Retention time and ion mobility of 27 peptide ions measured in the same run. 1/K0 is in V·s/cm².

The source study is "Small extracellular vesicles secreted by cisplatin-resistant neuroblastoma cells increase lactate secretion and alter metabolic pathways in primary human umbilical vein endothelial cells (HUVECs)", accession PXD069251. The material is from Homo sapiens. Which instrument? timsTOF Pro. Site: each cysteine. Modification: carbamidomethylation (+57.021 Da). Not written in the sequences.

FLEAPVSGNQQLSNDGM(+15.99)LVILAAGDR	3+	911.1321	46.0	1.097
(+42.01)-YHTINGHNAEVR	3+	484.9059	12.3	0.789
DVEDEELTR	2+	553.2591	17.5	0.844
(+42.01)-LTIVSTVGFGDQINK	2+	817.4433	45.3	1.044
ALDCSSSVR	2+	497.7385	10.7	0.831
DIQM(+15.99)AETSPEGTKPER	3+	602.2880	12.1	0.855
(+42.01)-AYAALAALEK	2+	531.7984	38.8	0.881
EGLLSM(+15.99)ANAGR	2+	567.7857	19.1	0.873
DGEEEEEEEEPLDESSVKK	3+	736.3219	18.7	0.935
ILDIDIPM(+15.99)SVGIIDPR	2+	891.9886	50.1	1.132
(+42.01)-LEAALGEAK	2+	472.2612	25.7	0.820
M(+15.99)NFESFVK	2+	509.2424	25.9	0.843
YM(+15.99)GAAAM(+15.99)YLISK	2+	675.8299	25.7	0.941
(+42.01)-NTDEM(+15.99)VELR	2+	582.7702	19.3	0.880
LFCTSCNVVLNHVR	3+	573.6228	28.1	0.835
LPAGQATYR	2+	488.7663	12.3	0.817
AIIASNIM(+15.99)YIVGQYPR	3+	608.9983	43.2	0.873
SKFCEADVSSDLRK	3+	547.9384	16.1	0.833
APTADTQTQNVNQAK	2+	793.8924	10.1	1.021
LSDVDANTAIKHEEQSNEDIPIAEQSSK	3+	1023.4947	26.7	1.073
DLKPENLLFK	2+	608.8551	34.8	0.949
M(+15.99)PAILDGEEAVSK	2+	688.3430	24.9	0.952
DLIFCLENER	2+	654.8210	40.9	0.937
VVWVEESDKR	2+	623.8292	16.2	0.942
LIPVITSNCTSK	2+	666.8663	26.5	0.975
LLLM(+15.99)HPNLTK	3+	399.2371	21.3	0.766
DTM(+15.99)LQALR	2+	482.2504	19.2	0.814